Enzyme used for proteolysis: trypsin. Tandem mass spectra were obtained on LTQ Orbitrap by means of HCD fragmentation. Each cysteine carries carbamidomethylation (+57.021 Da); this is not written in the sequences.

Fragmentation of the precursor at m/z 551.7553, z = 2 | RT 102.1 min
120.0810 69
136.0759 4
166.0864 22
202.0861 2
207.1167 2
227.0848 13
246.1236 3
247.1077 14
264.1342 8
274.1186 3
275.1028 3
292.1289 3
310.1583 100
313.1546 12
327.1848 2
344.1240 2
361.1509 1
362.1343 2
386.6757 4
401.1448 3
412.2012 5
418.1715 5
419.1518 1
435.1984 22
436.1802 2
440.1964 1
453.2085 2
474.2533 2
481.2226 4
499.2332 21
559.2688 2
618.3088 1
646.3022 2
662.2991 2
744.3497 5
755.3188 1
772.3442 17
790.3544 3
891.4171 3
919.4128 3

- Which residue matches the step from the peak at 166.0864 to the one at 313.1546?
  Subtraction gives 147.0682, which matches the residue mass of phenylalanine (F) (147.0684).

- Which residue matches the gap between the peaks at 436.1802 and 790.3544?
  With a residue mass of 354.1726, lysine (K) with biotinylation matches the gap of 354.1742.

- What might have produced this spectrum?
  1. QYSGK[Biotin]FF (highly likely)

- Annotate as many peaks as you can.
  120.0810 (immonium F), 136.0759 (immonium Y), 166.0864 (y1), 264.1342 (a2), 274.1186 (b2-H2O), 275.1028 (b2-NH3), 292.1289 (b2), 313.1546 (y2), 361.1509 (b3-H2O), 362.1343 (b3-NH3), 386.6757 (b5-H2O 2+), 412.2012 (internal GK[Biotin]), 418.1715 (b4-H2O), 419.1518 (b4-NH3), 436.1802 (b4), 481.2226 (internal SGK[Biotin]-H2O), 499.2332 (internal SGK[Biotin]), 559.2688 (internal GK[Biotin]F), 646.3022 (internal SGK[Biotin]F), 662.2991 (internal YSGK[Biotin]), 772.3442 (b5-H2O), 790.3544 (b5), 919.4128 (b6-H2O)

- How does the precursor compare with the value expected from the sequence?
  The calculated m/z is 551.7550, so the error is +0.6 ppm.

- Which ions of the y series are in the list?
  y1 and y2.

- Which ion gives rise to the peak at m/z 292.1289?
  m/z: 292.1289 | Ion: b2 | Description: the first 2 residues (QY), charge 1+